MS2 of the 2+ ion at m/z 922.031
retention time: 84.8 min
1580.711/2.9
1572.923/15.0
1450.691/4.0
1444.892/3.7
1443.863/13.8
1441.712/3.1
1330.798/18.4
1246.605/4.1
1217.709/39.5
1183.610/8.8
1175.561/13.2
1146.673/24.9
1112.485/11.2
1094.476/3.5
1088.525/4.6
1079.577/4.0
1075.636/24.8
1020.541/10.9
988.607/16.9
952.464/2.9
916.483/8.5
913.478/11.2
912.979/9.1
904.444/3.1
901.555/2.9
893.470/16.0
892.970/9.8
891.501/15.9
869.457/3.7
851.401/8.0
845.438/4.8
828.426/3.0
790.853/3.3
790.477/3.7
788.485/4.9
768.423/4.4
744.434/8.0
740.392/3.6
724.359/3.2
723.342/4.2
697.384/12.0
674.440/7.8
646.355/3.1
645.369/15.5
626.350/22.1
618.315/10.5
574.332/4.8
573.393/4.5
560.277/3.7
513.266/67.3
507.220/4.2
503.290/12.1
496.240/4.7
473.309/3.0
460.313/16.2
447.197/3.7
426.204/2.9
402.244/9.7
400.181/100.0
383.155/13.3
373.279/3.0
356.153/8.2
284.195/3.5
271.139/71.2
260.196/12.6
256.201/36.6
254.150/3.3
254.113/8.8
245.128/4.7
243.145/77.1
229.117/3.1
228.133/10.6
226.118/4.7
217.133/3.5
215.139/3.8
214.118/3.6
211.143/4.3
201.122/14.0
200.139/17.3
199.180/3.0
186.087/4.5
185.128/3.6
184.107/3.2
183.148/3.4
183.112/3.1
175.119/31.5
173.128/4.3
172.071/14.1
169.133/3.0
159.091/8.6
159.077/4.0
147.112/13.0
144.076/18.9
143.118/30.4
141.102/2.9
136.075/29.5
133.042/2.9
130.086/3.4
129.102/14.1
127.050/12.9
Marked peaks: 147.112 y1 +K | 260.196 y2 +L | 373.279 y3 +I | 460.313 y4 +S | 573.393 y5 +L | 674.440 y6 +T | 788.485 y7 +N | 988.607 y9 +SL | 1075.636 y10 +S | 1146.673 y11 +A | 1217.709 y12 +A | 1330.798 y13 +L | 1443.863 y14 +L | 1572.923 y15 +E | 172.071 b1 +(cam)-N | 271.139 b2 +V | 400.181 b3 +E | 513.266 b4 +L | 626.350 b5 +L | 697.384 b6 +A | 768.423 b7 +A | 129.102 y1-H2O | 130.086 y1-NH3 | 254.113 b2-NH3 | 383.155 b3-NH3 | 496.240 b4-NH3 | 144.076 a1 | 243.145 a2 | 159.077 AS internal | 173.128 SL-CO internal | 183.112 SL-H2O internal | 185.128 LA internal | 200.139 LN-CO internal | 201.122 SL internal | 215.139 TL internal | 228.133 LN internal | 229.117 VE internal
Call: (cam)-NVELLAASSLNTLSILK
Match confidence: high
Molecular formula: C81H143N21O27
Explained intensity: 60%
Cleavages seen: 15 of 16
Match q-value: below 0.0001

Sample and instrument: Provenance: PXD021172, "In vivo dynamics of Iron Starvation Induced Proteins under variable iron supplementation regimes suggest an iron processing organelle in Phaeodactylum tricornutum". The sample under study is from Phaeodactylum tricornutum. The sample: material: cells. The protease here was trypsin. For these measurements the instrument was Q Exactive Plus.